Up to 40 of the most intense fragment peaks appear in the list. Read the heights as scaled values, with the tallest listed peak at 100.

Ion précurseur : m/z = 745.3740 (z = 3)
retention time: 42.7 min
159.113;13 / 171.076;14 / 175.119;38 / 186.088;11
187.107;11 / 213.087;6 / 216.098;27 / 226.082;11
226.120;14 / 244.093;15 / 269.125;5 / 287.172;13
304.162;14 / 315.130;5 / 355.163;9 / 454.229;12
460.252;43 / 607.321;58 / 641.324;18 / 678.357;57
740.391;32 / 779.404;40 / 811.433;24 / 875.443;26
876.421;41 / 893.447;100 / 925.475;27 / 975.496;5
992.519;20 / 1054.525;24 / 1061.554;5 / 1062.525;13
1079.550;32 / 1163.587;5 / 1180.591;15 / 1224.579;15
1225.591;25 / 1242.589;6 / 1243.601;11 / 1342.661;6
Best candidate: KGTPQEVANETSVNTAFGVER
Match confidence: 99%
Mods: none; Molecular formula: C94H152N28O35; Monoisotopic mass: 2233.0975 Da; Error: +1.2 ppm; Precursor neutral mass: 2233.100 Da
Fragment annotation: [(159.11, "int(SV-CO)"), (175.12, "y_1"), (186.09, "int(AN)"), (187.11, "int(SV)"), (216.10, "int(NT)"), (226.08, "int(NE-H2O)"), (226.12, "int(PQ)"), (244.09, "int(NE)"), (287.17, "b_3"), (304.16, "y_2"), (315.13, "int(ANE)"), (355.16, "int(PQE)"), (454.23, "b_9-H2O 2+"), (460.25, "y_4"), (607.32, "y_5"), (641.32, "b_6"), (678.36, "y_6"), (740.39, "b_7"), (779.40, "y_7"), (811.43, "b_8"), (875.44, "y_8-H2O"), (876.42, "y_8-NH3"), (893.45, "y_8"), (925.48, "b_9"), (975.50, "y_9-NH3"), (992.52, "y_9"), (1054.53, "b_10"), (1062.53, "y_10-NH3"), (1079.55, "y_10"), (1180.59, "y_11"), (1224.58, "b_12-H2O"), (1242.59, "b_12")]

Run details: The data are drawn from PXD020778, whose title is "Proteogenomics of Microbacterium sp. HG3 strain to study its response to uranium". The sample analysed here came from Microbacterium sp. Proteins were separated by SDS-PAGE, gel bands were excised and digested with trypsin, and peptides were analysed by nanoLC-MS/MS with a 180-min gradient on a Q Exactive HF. Proteolysis was carried out with trypsin. Instrument used: Q Exactive HF.